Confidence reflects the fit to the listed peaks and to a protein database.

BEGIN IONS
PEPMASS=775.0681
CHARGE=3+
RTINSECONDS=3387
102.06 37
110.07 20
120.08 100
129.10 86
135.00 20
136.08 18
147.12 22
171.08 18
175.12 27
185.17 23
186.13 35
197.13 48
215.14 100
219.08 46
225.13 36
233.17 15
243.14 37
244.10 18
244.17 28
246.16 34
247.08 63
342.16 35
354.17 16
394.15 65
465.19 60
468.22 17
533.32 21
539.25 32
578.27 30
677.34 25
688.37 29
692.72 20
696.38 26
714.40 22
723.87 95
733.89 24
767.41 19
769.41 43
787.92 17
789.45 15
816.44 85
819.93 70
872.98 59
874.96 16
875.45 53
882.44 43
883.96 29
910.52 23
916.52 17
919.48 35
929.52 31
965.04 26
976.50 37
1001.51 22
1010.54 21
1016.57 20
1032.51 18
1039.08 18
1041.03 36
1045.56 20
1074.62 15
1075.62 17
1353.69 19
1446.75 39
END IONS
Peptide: ELENAQTAIDDLKDAYSGTLR
Match probability: 90%
Modifications: none | Elemental formula: C98H159N27O38 | Calculated monoisotopic mass: 2322.1339 Da | Neutral mass: 2322.182 Da | Order not shown by the fragments: E1-L2, D10-L12, Y16-L20
Assignments: 215.14 is a(2), 819.93 is y(15) 2+, 875.45 is y(16)-NH3 2+, 882.44 is y(8), 769.41 is y(14) 2+, 243.14 is b(2), 102.06 is a(1), 976.50 is y(18) 2+, 225.13 is b(2)-H2O, 1041.03 is y(19) 2+, 919.48 is y(17) 2+, 186.13 is y(3)-H2O 2+, 539.25 is b(5)-H2O, 883.96 is y(16) 2+, 175.12 is y(1), 696.38 is y(6), 677.34 is y(12) 2+, 733.89 is y(13) 2+, 1010.54 is y(9), 767.41 is y(7), 1353.69 is y(12), 1032.51 is y(19)-NH3 2+, 136.08 is imm Y, 468.22 is b(4)-H2O, 874.96 is y(16)-H2O 2+, 354.17 is b(3)-H2O

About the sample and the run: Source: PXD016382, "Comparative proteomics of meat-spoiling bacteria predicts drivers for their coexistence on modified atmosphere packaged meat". Sample details: material: bacterial cells; medium: meat simulation medium; time: exponential growth phase. The peptides come from proteins digested with trypsin. Setup: Q Exactive HF-X, HCD.